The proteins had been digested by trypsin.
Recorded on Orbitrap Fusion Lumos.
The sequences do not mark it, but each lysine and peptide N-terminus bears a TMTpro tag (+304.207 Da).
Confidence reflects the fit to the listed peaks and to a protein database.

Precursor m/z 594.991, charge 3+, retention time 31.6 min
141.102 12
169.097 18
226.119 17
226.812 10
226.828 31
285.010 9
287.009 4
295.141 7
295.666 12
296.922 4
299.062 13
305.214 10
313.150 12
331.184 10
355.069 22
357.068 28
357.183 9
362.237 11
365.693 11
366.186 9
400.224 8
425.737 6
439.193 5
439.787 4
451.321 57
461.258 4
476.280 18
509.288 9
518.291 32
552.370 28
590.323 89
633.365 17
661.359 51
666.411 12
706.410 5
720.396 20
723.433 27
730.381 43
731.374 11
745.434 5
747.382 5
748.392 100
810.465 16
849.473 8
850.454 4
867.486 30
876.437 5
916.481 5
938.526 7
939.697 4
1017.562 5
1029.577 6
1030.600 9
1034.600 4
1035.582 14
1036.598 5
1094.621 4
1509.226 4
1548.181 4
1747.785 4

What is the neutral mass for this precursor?
Subtract 1.00728 from the m/z and multiply the result by 3: 1781.951 Da.

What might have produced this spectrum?
GNNASPAGSGNTK
Probability: 0.99
Close rivals: n/a

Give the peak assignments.
| m/z | ion |
|---|---|
| 141.102 | int(PA-CO) |
| 169.097 | int(PA) |
| 226.119 | int(PAG) |
| 305.214 | intact tag |
| 313.150 | int(SPAG) |
| 362.237 | b1 |
| 425.737 | y6-NH3^2 |
| 451.321 | y1 |
| 476.280 | b2 |
| 509.288 | y8-H2O^2 |
| 518.291 | y8^2 |
| 552.370 | y2 |
| 590.323 | b3 |
| 633.365 | a4 |
| 661.359 | b4 |
| 666.411 | y3 |
| 706.410 | y4-NH3 |
| 720.396 | a5 |
| 723.433 | y4 |
| 730.381 | b5-H2O |
| 748.392 | b5 |
| 810.465 | y5 |
| 849.473 | y6-H2O |
| 850.454 | y6-NH3 |
| 867.486 | y6 |
| 916.481 | b7 |
| 938.526 | y7 |
| 1017.562 | y8-H2O |
| 1035.582 | y8 |

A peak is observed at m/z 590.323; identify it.
At m/z 590.323 the ion is b3, which denotes the first 3 residues (GNN), charge 1+.

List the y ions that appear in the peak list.
y1, y2, y3, y4, y5, y6, y7 and y8.

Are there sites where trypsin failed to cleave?
No site was missed.